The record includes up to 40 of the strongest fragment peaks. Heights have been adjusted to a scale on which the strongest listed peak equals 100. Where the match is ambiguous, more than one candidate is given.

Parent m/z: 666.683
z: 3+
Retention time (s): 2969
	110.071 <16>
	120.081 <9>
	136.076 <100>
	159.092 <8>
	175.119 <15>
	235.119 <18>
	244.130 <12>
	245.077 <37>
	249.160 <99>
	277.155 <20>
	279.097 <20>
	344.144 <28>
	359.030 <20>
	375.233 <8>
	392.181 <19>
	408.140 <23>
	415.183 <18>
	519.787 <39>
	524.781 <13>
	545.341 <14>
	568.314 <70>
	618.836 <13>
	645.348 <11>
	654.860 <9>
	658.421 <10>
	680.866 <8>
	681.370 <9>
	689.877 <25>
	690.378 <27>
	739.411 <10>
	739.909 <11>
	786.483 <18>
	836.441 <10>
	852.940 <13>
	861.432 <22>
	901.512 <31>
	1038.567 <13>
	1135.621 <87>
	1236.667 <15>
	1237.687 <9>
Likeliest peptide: IYDEVAATPHDQLGLVTR
Chance of being right: 0.99
Competing matches: none
Modified residues: none
Chemical formula: C88H140N24O29
Matched intensity: 90%
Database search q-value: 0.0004
Residues whose order the peaks leave open: I1-Y2, G14-L15, V16-T17
Peak assignments:
- 136.076: immonium Y
- 249.160: a2
- 1135.621: y10
- 568.314: y10(2+)
- 519.787: y9(2+)
- 245.077: int. DE
- 901.512: y8
- 344.144: int. DEV
- 690.378: y13(2+) iso1
- 689.877: y13(2+)
- 408.140: int. YDE
- 279.097: int. YD
- 277.155: b2
- 392.181: b3
- 235.119: int. PH
- 415.183: int. DEVA
- 786.483: y7
- 110.071: immonium H
- 1236.667: y11
- 175.119: y1
- 545.341: y5
- 1038.567: y9
- 618.836: y11(2+)
- 852.940: b16-H2O(2+)
- 244.130: int. AAT
- 645.348: y12-H2O(2+)
- 739.909: y14(2+) iso1
- 739.411: y14(2+)
- 658.421: y6
- 681.370: y13-H2O(2+) iso1
- 375.233: y3
- 680.866: y13-H2O(2+)

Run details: Cleaved with trypsin.